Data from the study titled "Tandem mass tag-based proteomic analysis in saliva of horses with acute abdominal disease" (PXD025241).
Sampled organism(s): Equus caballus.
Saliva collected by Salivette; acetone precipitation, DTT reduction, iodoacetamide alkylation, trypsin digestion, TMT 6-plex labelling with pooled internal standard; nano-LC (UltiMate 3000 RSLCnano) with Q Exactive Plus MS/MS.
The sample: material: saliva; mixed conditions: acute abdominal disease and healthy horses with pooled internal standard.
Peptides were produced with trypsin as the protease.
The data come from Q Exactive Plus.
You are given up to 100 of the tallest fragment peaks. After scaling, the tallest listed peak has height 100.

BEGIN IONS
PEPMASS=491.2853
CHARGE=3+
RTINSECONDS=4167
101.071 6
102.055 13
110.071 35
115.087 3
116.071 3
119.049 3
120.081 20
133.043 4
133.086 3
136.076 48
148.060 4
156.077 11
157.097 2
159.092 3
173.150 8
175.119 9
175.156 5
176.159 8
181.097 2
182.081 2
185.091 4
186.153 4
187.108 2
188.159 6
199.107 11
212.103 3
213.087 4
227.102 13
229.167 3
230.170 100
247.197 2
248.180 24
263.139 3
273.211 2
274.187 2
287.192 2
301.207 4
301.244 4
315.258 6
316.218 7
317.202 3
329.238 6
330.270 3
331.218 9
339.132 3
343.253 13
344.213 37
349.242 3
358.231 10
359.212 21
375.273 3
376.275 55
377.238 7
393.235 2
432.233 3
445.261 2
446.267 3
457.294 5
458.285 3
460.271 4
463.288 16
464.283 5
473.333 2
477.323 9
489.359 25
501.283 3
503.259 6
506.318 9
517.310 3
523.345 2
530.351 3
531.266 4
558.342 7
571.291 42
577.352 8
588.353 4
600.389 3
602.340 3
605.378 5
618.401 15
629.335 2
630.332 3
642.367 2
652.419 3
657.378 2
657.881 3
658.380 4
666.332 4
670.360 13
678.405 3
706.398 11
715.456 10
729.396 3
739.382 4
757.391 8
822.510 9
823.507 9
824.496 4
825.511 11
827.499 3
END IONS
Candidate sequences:
- [TMT6plex]-EPDVSPELK[TMT6plex], probability 0.50
- [TMT6plex]-EPDVSPEIK[TMT6plex], probability 0.50
The sequence fits with Ile and with Leu.
Observed mass: 1470.834 Da
Labelled peaks for the leading candidate:
| m/z | ion |
|---|---|
| 376.275 | y1 |
| 489.359 | y2 |
| 618.401 | y3 |
| 715.456 | y4 |
| 358.231 | y4(2+) |
| 359.212 | b1 |
| 571.291 | b3 |
| 670.360 | b4 |
| 757.391 | b5 |
| 600.389 | y3-H2O |
| 393.235 | y5-NH3(2+) |
| 739.382 | b5-H2O |
| 331.218 | a1 |
| 642.367 | a4 |
| 729.396 | a5 |
| 102.055 | imm(E) |
| 230.170 | whole tag |